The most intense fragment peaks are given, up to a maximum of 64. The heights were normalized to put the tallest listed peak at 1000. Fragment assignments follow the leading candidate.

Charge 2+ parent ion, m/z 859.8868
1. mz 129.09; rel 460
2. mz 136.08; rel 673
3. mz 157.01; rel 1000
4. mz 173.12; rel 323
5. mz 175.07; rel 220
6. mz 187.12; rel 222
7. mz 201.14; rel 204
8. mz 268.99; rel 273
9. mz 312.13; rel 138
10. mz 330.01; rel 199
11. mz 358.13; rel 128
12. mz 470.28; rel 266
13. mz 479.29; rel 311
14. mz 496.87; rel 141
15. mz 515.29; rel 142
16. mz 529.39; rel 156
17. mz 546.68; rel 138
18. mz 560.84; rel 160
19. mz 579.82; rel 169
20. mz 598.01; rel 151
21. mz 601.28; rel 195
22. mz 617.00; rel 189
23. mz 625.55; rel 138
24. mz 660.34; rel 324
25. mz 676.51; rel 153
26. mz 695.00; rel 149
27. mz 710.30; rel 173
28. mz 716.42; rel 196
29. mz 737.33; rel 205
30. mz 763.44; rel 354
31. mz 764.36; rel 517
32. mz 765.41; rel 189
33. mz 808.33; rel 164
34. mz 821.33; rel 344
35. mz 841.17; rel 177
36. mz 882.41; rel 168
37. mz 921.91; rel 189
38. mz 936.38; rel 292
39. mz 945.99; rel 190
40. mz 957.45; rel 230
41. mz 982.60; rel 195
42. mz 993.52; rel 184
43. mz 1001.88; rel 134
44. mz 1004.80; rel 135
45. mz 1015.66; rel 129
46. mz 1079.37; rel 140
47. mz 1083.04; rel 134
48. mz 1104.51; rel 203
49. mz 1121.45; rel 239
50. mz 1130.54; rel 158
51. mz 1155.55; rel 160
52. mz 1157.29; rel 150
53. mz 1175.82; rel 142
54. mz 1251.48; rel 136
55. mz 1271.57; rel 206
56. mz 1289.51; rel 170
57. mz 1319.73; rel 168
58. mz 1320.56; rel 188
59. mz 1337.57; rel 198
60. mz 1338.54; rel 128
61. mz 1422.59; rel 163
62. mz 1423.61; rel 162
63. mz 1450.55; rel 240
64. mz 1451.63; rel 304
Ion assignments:
- 268.99: y2
- 470.28: b4
- 601.28: b5
- 764.36: b6
- 821.33: b7
- 936.38: b8
- 993.52: b9
- 1121.45: b10
- 1337.57: b12
- 1450.55: b13
- 1104.51: b10-NH3
- 1320.56: b12-NH3
- 129.09: a1
- 1422.59: a13
- 136.08: immonium Y
- 765.41: b6 M+1
- 1338.54: b12 M+1
First choice: RLAEMYGN[+0.9840]GQESLYS (0.98)
Formula: C73H111N19O27S
Monoisotopic mass: 1717.7618 Da
From protein: Cadherin-7 (Cdh7, Q8BM92)
Organism: Mus musculus
Observed mass: 1717.759 Da
Order not fixed by the main ion series: R1-E4, E11-S12, Y14-S15

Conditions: The sample analysed here came from Mus musculus. The sample: strain: Swiss; material: brain synaptic membrane fraction; time: postnatal day 15. Protease for the digest: trypsin. Acquisition details: instrument Orbitrap Fusion, fragmentation HCD. Fragment tolerance: 0.5 m/z.